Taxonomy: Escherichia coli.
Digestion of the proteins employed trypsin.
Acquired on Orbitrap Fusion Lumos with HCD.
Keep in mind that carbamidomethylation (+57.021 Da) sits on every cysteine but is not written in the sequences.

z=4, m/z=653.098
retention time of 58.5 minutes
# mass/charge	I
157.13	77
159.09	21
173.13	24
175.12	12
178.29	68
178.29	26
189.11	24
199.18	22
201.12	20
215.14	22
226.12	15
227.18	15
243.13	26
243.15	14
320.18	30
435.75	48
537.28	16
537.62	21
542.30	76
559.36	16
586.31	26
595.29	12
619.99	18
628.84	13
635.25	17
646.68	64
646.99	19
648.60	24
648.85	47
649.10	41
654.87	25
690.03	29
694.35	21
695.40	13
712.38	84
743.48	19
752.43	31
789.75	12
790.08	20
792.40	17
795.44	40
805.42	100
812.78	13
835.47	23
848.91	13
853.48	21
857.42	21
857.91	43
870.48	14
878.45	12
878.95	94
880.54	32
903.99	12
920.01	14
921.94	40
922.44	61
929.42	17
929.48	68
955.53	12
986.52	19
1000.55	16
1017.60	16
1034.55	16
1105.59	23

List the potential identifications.
NKADIPLTFWDYQHHALVATIR 99%

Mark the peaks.
159.09: W immonium; 175.12: y1; 215.14: int. LT; 226.12: b2-NH3; 243.15: b2; 320.18: b6(2+); 537.28: y13(3+); 537.62: y13(3+) 13C; 542.30: b5; 559.36: y5; 586.31: y14(3+); 619.99: y15(3+); 648.60: prec-H2O(4+); 648.85: prec-NH3(4+); 649.10: prec-NH3(4+) 13C; 654.87: y11(2+); 690.03: y17(3+); 712.38: y12(2+); 743.48: y7; 752.43: b7; 789.75: y20(3+); 790.08: y20(3+) 13C; 805.42: y13(2+); 835.47: b8-H2O; 853.48: b8; 878.95: y14(2+); 880.54: y8; 929.48: y15(2+); 1000.55: b9; 1017.60: y9; 1034.55: y17(2+)

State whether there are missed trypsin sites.
1, after K2.